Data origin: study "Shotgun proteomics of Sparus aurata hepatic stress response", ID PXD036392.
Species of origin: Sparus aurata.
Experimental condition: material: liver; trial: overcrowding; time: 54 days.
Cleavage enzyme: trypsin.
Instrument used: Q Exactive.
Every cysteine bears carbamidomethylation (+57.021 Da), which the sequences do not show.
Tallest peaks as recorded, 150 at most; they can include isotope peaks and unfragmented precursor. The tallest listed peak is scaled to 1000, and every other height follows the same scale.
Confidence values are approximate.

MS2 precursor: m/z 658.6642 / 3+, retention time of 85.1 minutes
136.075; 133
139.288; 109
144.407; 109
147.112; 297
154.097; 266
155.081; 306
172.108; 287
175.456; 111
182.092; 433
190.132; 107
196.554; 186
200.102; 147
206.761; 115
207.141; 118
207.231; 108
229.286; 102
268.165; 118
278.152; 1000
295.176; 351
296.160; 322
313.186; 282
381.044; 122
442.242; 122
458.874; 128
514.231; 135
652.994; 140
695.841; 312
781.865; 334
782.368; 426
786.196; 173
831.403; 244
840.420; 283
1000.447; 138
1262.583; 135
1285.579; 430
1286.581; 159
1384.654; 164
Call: QALVGDINTDRPGMLDMK, 0.90
Modifications: none; Formula: C82H140N24O28S2; Calculated monoisotopic mass: 1972.9710 Da; Intensity explained: 58%; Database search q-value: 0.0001; Source protein: Acyl-CoA binding domain containing 7 (ACBD7, A0A671UQK5); Organism: Sparus aurata; Observed mass: 1972.971 Da; Residues whose order the peaks leave open: Q1-A2, G5-D6, I7-D16
Peak identities: 147.112 -> y1, 155.081 -> internal-PG, 172.108 -> a2, 182.092 -> b2-H2O, 200.102 -> b2, 278.152 -> y2, 295.176 -> b3-H2O, 296.160 -> b3-NH3, 313.186 -> b3, 514.231 -> internal-PGMLD, 695.841 -> y12++, 781.865 -> y14++, 782.368 -> y14++ isotope, 831.403 -> y15++